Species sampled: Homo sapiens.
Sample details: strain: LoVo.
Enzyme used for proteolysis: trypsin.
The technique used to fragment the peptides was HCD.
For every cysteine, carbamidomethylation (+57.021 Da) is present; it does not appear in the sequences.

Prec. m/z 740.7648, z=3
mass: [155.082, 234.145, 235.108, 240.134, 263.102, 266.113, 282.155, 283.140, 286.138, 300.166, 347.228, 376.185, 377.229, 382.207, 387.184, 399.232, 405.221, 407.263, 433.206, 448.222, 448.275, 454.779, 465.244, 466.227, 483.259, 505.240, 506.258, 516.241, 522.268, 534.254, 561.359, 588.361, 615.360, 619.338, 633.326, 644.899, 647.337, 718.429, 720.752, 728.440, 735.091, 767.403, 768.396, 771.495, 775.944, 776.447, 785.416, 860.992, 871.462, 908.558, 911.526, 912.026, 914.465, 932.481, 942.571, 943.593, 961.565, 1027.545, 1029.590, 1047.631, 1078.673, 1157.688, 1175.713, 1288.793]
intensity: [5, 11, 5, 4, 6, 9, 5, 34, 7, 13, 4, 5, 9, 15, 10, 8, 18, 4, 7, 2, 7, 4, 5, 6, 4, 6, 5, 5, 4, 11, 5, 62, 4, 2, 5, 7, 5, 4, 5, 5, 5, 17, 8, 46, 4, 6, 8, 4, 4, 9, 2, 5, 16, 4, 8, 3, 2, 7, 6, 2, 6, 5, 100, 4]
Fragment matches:
| m/z | ion |
|---|---|
| 234.145 | y2+ |
| 347.228 | y3+ |
| 448.275 | y4+ |
| 561.359 | y5+ |
| 771.495 | y7+ |
| 908.558 | y8+ |
| 454.779 | y8++ |
| 1175.713 | y11+ |
| 588.361 | y11++ |
| 1288.793 | y12+ |
| 644.899 | y12++ |
| 718.429 | y13++ |
| 775.944 | y14++ |
| 860.992 | y16++ |
| 911.526 | y17++ |
| 300.166 | b2+ |
| 399.232 | b3+ |
| 785.416 | b7+ |
| 932.481 | b8+ |
| 1157.688 | y11-H2O+ |
| 282.155 | b2-H2O+ |
| 283.140 | b2-NH3+ |
| 382.207 | b3-NH3+ |
| 483.259 | b4-NH3+ |
| 767.403 | b7-H2O+ |
| 768.396 | b7-NH3+ |
| 914.465 | b8-H2O+ |
| 1027.545 | b9-H2O+ |
| 735.091 | p-NH3+++ |
| 155.082 | int PG |
| 235.108 | int DF-CO |
| 263.102 | int DF |
| 286.138 | int GLD |
| 376.185 | int LDF |
| 387.184 | int TGLD |
| 405.221 | int PGLH |
| 433.206 | int GLDF |
| 615.360 | int PGLHPI |
| 776.447 | y14++ isotope |
Possible peptides:
- (carb)-QKVTGLDFIPGLHPILTLSK, 99%
Mods: carbamylation on the N-terminus
Elemental formula: C103H170N26O28
Explained intensity: 79%
Cleavages seen: 13 of 19
Protein match: Leptin (LEP, P41159)
Protein's organism: Homo sapiens
Precursor neutral mass: 2219.273 Da
Stretches of unproven order: Q1-K2, G5-L6, P10-L12, P14-I15, S19-K20